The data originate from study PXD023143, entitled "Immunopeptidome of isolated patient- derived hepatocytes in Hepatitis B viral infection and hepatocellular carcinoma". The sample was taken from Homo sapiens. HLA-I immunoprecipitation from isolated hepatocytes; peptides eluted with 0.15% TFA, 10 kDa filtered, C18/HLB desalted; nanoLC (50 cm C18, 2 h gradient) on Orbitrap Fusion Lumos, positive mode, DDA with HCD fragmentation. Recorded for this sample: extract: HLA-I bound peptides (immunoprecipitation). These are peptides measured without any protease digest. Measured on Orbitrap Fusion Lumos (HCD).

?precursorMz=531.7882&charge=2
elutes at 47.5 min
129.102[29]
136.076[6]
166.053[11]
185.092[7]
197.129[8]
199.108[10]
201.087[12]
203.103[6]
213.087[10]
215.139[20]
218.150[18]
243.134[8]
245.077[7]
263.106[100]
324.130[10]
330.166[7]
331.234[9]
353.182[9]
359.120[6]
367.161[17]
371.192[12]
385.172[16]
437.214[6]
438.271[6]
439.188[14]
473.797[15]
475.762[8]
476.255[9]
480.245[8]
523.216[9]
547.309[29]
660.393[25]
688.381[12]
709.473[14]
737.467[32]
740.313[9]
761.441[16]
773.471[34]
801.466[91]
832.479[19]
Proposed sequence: ETATLSEIKA
Reliability: 99%
Runners-up: none
Formula: C45H79N11O18 | Error: +1.3 ppm | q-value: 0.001 | Source protein: Alpha-actinin-1 (ACTN1, P12814) | Order not fixed by the main ion series: E1-T2, S6-E7, K9-A10
Peak labels:
a2	203.103
b2-H2O	213.087
y2	218.150
internal LSE	330.166
y3	331.234
b4-H2O	385.172
y5	547.309
y6	660.393
y7	761.441
y8	832.479